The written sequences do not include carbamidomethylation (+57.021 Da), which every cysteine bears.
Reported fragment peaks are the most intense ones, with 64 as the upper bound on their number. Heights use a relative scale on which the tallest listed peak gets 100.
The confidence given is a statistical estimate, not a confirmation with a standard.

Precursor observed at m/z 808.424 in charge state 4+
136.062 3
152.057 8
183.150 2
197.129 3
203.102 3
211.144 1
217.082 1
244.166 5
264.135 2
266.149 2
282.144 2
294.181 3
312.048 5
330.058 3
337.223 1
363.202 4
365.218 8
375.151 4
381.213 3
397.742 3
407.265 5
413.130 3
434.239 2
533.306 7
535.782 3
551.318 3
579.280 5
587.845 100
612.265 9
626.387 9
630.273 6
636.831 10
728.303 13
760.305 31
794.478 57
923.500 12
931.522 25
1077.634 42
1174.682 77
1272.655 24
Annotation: 244.166: y2+, 626.387: y6+, 794.478: y8+, 397.742: y8++, 1077.634: y11+, 1174.682: y12+, 587.845: y12++, 375.151: b4+, 630.273: b7+, 612.265: b7-H2O+, 183.150: int. PL-CO, 197.129: int. PV, 211.144: int. PL, 217.082: int. DT, 264.135: int. PPS-H2O, 266.149: int. PAP, 282.144: int. PPS, 294.181: int. PVP, 365.218: int. PAPV, 381.213: int. PPSV, 407.265: int. PVPL, 551.318: int. PAPVSV
Hits:
1) SADTPSAPS(+79.97)PPPTPAPVPVPLPPSVPAPVSVPK (prob. 0.45)
2) SADTPSAPSPPPT(+79.97)PAPVPVPLPPSVPAPVSVPK (prob. 0.15)
3) something else (prob. 0.40)
These differ only in where the modification sits.
Measured neutral mass: 3229.667 Da

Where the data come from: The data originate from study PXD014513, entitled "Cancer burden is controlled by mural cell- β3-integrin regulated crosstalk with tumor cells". The sample material stems from Mus musculus. Experimental condition: extract: TiO2 phosphopeptide enrichment. Protein cleavage by trypsin. Spectra from Q Exactive Plus.